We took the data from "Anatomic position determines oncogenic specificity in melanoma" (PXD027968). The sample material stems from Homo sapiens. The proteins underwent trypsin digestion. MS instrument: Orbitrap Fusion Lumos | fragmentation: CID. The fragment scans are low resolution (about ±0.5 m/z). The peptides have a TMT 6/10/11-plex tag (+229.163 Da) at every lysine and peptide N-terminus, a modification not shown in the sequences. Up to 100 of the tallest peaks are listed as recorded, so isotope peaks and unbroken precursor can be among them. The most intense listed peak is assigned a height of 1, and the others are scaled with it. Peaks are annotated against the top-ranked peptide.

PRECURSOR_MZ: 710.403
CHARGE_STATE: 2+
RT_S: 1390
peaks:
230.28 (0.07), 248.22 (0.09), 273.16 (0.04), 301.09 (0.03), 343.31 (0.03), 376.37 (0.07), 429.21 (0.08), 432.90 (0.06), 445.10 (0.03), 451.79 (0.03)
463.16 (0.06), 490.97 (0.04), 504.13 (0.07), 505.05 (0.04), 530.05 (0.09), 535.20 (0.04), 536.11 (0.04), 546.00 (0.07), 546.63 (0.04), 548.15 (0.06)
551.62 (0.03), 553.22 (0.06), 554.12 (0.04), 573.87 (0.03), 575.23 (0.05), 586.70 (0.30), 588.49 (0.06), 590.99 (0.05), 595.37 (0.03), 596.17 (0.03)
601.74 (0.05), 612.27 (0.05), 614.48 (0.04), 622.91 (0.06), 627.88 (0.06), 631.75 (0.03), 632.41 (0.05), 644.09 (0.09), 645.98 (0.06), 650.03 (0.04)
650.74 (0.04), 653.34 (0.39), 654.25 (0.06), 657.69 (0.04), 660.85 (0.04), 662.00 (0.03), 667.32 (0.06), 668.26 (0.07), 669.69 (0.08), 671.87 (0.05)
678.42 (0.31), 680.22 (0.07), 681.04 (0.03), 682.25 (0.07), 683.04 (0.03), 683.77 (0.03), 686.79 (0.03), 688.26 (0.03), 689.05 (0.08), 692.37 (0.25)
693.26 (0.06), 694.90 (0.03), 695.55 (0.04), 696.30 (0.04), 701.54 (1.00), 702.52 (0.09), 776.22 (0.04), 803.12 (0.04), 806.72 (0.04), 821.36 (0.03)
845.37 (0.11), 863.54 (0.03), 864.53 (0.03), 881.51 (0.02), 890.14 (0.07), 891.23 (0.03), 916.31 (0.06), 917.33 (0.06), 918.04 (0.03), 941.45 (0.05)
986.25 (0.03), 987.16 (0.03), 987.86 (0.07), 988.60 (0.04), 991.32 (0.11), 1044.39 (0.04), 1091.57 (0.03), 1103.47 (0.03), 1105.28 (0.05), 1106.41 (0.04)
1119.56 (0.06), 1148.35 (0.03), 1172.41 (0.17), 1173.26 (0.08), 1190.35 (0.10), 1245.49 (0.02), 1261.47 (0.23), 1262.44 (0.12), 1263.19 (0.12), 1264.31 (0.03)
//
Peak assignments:
  504.13 y3
  575.23 y4
  776.22 y6
  991.32 y8
  301.09 b1
  530.05 b3
  644.09 b4
  845.37 b6
  916.31 b7
  987.16 b8
  1044.39 b9
  701.54 parent-18^2+
Candidate sequences:
1) AQTNSNAAGK - very high
Modified residues: only the fixed ones
Elemental formula: C53[13C]8H104N16[15N]2O20
Matched intensity: 23%
Backbone bonds with an ion: 8 of 9
Protein match: SERPINE1 mRNA-binding protein 1 (SERBP1, Q8NC51)
Protein positions: 59-68
Species: Homo sapiens
Observed mass: 1418.791 Da
Peptide ends: one end was not made by the enzyme
Order not shown by the fragments: S5-N6